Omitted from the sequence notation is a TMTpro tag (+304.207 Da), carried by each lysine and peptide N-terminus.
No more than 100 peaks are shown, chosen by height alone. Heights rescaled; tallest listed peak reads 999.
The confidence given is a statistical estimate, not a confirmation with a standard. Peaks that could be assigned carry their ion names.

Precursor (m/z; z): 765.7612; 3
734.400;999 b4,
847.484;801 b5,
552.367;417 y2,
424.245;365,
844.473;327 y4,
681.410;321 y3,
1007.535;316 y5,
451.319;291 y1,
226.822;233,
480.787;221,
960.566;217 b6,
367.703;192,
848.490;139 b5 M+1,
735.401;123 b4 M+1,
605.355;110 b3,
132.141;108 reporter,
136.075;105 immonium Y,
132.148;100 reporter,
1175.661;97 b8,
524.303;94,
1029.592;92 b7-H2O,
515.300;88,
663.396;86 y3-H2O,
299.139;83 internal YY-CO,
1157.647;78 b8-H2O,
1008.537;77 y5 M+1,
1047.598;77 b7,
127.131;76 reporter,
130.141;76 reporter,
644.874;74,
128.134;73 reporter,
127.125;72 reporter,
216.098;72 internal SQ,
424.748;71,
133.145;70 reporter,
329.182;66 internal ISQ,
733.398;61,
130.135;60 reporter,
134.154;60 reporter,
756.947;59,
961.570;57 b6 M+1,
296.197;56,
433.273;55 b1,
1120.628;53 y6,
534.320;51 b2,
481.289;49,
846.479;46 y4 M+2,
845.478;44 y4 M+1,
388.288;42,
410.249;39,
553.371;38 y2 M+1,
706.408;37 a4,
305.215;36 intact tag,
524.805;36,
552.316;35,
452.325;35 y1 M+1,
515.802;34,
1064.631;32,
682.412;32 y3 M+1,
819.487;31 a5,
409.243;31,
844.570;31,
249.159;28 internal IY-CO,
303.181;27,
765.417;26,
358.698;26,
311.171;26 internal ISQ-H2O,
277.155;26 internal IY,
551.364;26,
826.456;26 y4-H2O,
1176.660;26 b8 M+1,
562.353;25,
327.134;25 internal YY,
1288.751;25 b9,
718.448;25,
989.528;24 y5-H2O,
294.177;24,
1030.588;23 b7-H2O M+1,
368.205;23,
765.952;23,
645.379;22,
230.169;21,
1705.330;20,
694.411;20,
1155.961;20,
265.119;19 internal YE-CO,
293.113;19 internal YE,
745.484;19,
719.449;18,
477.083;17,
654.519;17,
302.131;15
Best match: QTAEIISQIYYETK (very high)
PTMs: only the fixed ones
Elemental formula: C92[13C]14H169N19[15N]4O32
Theoretical neutral mass: 2294.2655 Da
Precursor error: -1.6 ppm
Bonds covered: 13 of 13
Species: Bdellovibrio bacteriovorus
Measured neutral mass: 2294.262 Da
Order taken from the database: none

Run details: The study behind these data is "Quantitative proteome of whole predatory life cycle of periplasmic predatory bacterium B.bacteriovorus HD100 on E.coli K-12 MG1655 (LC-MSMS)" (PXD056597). This one is from Bdellovibrio bacteriovorus HD100. Sample conditions: strain: HD100 and K-12 MG1655; material: cell pellet; genotype: wild type; medium: Ca/HEPES buffer. The protein sample was treated with trypsin for digestion. Acquisition instrument: Orbitrap Fusion Lumos.